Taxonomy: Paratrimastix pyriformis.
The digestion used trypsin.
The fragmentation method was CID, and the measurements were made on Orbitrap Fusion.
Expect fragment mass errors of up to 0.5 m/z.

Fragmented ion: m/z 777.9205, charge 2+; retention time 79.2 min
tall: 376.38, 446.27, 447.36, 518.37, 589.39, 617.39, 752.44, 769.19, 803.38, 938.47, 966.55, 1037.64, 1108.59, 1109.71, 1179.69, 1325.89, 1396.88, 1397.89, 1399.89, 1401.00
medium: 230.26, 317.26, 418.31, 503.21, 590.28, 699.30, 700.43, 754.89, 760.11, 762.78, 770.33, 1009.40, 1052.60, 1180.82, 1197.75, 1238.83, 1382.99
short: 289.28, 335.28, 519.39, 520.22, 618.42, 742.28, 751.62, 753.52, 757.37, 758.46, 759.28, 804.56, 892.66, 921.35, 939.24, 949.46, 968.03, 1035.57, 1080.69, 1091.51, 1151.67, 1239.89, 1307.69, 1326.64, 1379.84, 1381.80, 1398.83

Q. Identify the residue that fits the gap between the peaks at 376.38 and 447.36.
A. Here the gap is 70.98, a match for alanine (A) with its residue mass of 71.04.

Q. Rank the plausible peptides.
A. [TMT6plex]-SEGNWYAAAK[TMT6plex] - 99%

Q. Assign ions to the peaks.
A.
- a1, 289.28
- b1, 317.26
- y1, 376.38
- a2, 418.31
- b2, 446.27
- y2, 447.36
- b3, 503.21
- y3, 518.37
- y3 13C, 519.39
- y4, 589.39
- y4 13C, 590.28
- b4, 617.39
- b4 13C, 618.42
- y5, 752.44
- y5 13C, 753.52
- parent-H2O++, 769.19
- b5, 803.38
- b5 13C, 804.56
- y6 or a6, 938.47
- b6-NH3, 949.46
- b6, 966.55
- y7-NH3, 1035.57
- b7, 1037.64
- y7, 1052.60
- b8-NH3, 1091.51
- b8, 1108.59
- y8, 1109.71
- a9, 1151.67
- b9, 1179.69
- b9 13C, 1180.82
- y9, 1238.83
- y9 13C, 1239.89

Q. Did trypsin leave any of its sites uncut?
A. Missed cleavages: none.

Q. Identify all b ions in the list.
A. b1, b2, b3, b4, b5, b6, b7, b8 and b9.

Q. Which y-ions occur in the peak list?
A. y1, y2, y3, y4, y5, y7, y8 and y9.